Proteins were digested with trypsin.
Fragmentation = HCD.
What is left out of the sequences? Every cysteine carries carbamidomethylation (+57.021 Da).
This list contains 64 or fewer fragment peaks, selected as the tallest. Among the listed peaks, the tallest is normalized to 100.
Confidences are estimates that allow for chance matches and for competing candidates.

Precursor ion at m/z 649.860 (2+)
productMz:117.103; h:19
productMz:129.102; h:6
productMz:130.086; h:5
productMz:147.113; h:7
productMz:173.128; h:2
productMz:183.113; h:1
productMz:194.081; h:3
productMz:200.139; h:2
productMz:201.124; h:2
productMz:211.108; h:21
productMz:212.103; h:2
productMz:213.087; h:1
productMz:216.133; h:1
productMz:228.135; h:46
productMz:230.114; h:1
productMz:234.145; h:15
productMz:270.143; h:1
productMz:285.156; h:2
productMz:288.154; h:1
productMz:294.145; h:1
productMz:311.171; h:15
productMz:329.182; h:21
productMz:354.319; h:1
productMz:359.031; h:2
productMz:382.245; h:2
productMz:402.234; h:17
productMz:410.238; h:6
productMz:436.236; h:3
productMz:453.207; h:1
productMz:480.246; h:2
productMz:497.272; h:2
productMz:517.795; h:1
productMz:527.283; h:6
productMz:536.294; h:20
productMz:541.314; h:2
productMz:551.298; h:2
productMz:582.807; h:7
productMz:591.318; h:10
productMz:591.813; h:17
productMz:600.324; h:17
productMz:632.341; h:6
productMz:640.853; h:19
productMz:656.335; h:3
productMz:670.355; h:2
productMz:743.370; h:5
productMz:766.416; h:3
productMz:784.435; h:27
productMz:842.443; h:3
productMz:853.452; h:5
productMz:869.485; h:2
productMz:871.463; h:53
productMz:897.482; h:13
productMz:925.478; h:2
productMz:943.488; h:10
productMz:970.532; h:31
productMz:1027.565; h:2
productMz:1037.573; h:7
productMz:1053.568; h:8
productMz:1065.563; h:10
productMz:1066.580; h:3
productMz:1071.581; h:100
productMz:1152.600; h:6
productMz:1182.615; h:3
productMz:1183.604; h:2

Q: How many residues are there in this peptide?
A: 12 amino acid residues.

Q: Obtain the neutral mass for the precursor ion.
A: That works out to 1297.705 Da: (m/z − 1.00728) × 2.

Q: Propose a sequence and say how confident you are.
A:
1) VQTVSPREPASK (near certain, 99%)

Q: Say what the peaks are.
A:
y1-H2O+: 129.102
y1-NH3+: 130.086
y1+: 147.113
internal TV-CO: 173.128
internal TV-H2O: 183.113
a2+: 200.139
internal TV: 201.124
b2-NH3+: 211.108
internal QT-H2O: 212.103
y2-H2O+: 216.133
b2+: 228.135
internal QT: 230.114
y2+: 234.145
y3-NH3+: 288.154
b3-H2O+: 311.171
b3+: 329.182
y4+: 402.234
b4-H2O+: 410.238
y8++: 436.236
b5-H2O+: 497.272
y10++: 536.294
internal PREPA: 551.298
y11-H2O++: 591.318
y11-NH3++: 591.813
y11++: 600.324
p-H2O++: 640.853
y6-NH3+: 670.355
y7-H2O+: 766.416
y7+: 784.435
y8-H2O+: 853.452
a8+: 869.485
y8+: 871.463
b8+: 897.482
y9+: 970.532
a10+: 1037.573
y10-H2O+: 1053.568
b10+: 1065.563
y10+: 1071.581
b11+: 1152.600
y11-NH3+: 1182.615

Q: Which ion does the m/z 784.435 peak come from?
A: The ion y7+ gives the peak at m/z 784.435; it corresponds to the last 7 residues (PREPASK), charge 1+.